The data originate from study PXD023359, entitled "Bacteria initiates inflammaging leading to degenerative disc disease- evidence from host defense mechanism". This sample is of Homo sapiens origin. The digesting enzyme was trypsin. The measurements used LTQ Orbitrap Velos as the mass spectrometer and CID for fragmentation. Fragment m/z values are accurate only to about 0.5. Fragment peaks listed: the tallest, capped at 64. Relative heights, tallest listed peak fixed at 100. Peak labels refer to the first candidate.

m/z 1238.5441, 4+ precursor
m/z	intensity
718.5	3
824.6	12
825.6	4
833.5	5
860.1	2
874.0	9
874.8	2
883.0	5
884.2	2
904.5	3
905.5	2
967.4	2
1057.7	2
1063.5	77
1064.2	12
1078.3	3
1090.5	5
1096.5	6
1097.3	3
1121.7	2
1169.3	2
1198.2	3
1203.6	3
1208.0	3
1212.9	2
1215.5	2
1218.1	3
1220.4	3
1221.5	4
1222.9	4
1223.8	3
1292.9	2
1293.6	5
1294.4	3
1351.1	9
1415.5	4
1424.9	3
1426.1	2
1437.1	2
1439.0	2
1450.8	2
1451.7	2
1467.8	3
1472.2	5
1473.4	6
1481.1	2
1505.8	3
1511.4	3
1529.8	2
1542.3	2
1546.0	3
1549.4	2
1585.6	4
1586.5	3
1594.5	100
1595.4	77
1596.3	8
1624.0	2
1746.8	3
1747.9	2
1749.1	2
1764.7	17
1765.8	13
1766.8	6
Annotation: 904.5 y7 | 1090.5 y8 | 1472.2 y23++ | 1594.5 y25++ | 1063.5 y25+++ | 1450.8 b11 | 1764.7 b14 | 874.0 b14-H2O++ | 905.5 y7 iso1 | 1451.7 b11 iso1 | 1765.8 b14 iso1
Peptide candidates:
- FYQIEGDRYDYNTVPFNEDDPMSWTEDYLAWWPKPMEFR, fairly high
Mods: none | Elemental formula: C230H308N52O68S2 | Precursor mass error: -4.2 ppm | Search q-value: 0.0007 | Source protein: Cartilage intermediate layer protein 1 (CILP, O75339) | Measured neutral mass: 4950.147 Da | Residues the ladder does not order: F1-Y11, N12-V14, P15-F16, N17-W31, P33-R39